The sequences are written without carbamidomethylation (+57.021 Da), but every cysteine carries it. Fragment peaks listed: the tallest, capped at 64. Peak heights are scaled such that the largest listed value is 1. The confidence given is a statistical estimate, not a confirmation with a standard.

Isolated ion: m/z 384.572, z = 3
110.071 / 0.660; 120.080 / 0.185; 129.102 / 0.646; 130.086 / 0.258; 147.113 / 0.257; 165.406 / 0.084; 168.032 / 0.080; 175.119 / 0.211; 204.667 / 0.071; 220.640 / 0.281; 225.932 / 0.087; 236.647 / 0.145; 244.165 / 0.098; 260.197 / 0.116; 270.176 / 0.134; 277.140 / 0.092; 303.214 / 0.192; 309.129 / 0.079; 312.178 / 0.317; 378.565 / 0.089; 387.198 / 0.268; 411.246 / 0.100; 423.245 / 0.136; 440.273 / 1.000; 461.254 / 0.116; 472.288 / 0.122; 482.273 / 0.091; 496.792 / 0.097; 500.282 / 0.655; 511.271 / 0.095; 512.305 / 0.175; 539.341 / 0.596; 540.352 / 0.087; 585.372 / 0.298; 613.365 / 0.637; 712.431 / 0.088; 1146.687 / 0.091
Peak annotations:
Imm-H	110.071
y1-H2O+	129.102
y1-NH3+	130.086
y1+	147.113
y3++	220.640
y4++	270.176
y2+	303.214
precursor-H2O+++	378.565
b3+	387.198
y3-NH3+	423.245
y3+	440.273
a4+	472.288
b4-H2O+	482.273
b4+	500.282
y4+	539.341
a5+	585.372
b5+	613.365
b6+	712.431
Likeliest peptide: ERTLLVHRK, confident
Modified residues: none
Share of listed intensity explained: 73%
Backbone bonds with an ion: 6 of 8
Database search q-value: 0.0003
Observed mass: 1150.694 Da
Order not fixed by the main ion series: E1-T3

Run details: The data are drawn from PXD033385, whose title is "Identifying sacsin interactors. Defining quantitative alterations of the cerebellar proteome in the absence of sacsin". Species in the dataset: Homo sapiens and Mus musculus. Sample details: strain: C57BL/6; material: cerebellum; genotype: wild type; extract: whole tissue lysate (8 M urea); method: Orbitrap Exploris 480. The protease used was trypsin. The peptide ions were fragmented by HCD.